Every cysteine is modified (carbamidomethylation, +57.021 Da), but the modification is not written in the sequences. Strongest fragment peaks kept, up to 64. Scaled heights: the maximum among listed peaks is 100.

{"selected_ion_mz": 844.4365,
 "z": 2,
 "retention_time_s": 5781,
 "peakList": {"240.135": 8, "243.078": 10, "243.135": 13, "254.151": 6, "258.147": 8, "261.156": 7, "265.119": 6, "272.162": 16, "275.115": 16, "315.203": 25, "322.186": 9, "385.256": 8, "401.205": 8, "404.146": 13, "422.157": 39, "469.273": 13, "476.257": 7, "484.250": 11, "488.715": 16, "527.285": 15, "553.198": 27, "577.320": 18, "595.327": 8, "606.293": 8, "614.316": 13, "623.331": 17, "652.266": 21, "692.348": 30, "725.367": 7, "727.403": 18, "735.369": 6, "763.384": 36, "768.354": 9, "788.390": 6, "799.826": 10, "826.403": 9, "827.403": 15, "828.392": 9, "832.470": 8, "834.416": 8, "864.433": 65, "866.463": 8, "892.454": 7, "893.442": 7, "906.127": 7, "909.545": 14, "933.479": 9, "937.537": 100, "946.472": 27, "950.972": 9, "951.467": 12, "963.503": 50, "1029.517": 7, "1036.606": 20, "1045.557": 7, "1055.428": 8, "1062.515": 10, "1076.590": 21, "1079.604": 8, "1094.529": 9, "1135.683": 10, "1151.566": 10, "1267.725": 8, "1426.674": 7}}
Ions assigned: 265.12 a2; 315.20 y3; 404.15 b3-H2O; 422.16 b3; 469.27 y9++; 527.29 y5; 553.20 b4; 614.32 y6; 652.27 b5; 727.40 y7; 937.54 y9; 1036.61 y10; 1135.68 y11
Likeliest peptide: (ac)-YSEMVVPILSPDPAK
Probability correct: 90%
Alternative assignments: nothing close
Modifications: acetylation on the N-terminus; Molecular formula: C77H122N16O24S; Backbone bonds with an ion: 8 of 14; Protein match: Cytochrome f (petA, P23577); Location: 154-168; Observed mass: 1686.858 Da

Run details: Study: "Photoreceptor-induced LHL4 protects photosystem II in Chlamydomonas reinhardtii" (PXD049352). Sampled organism(s): Chlamydomonas reinhardtii. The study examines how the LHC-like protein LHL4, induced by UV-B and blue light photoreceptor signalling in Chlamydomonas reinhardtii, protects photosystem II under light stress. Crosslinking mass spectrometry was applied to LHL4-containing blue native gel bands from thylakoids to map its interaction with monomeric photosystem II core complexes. Digest: trypsin. Data were collected on Orbitrap Exploris 480.